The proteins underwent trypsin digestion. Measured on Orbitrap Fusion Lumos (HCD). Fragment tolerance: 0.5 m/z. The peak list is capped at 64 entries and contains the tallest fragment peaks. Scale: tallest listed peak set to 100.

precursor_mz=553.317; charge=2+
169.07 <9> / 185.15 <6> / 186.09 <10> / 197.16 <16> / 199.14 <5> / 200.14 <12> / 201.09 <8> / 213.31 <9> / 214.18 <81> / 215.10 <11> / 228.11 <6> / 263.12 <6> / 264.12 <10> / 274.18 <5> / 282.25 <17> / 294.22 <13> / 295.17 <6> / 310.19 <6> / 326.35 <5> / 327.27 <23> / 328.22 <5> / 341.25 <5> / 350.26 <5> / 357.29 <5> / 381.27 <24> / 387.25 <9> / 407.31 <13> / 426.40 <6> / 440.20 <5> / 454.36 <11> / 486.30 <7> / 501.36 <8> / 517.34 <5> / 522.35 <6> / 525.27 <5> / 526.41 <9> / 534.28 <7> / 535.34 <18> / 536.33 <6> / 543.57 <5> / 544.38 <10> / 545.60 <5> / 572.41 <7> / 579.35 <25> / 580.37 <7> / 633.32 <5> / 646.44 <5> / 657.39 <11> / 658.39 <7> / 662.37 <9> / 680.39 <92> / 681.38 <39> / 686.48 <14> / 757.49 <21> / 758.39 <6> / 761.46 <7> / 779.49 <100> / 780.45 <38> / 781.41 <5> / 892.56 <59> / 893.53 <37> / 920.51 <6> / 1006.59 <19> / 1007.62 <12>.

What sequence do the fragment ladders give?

Charge 2+ and m/z 553.317 put the neutral mass of the precursor at 1104.619 Da.

The y ions, taken from the C-terminus, build up from water plus a proton (19.018):
y2 294.22: +275.20 = a gap consistent with F + K/Q, or K/Q + M(+15.99)
y3 407.31: +113.09 = L/I
y4 522.35: +115.04 = D
y5 579.35: +57.00 = G
y6 680.39: +101.04 = T
y7 779.49: +99.10 = V
y8 892.56: +113.07 = L/I
y9 1006.59: +114.03 = N
MH+ minus the last y ion: 99.04 = V

b series, read from the N-terminus, starting from a proton (1.007):
b2 214.18: +213.17 = a gap consistent with G + R, or N + V
b3 327.27: +113.09 = L/I
b4 426.40: +99.13 = V

Together the steps give VNLVTGDL[275.20], with each open stretch written as its mass. L = Leu or Ile.

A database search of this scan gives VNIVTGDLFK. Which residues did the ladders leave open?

Gap 275.20 -> FK (275.163)
Whole peptide: calculated 1104.618 Da, measured 1104.619.

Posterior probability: 99%
Fragment ions: [(779.49, "y7"), (680.39, "y6"), (214.18, "b2"), (892.56, "y8"), (681.38, "y6 isotope"), (780.45, "y7 isotope"), (893.53, "y8 isotope"), (579.35, "y5"), (381.27, "y7-H2O++"), (327.27, "b3"), (1006.59, "y9"), (197.16, "b2-NH3"), (294.22, "y2"), (407.31, "y3"), (1007.62, "y9 isotope"), (186.09, "a2"), (544.38, "parent-H2O++"), (662.37, "y6-H2O"), (761.46, "y7-H2O"), (580.37, "y5 isotope"), (522.35, "y4"), (426.40, "b4"), (310.19, "b3-NH3")]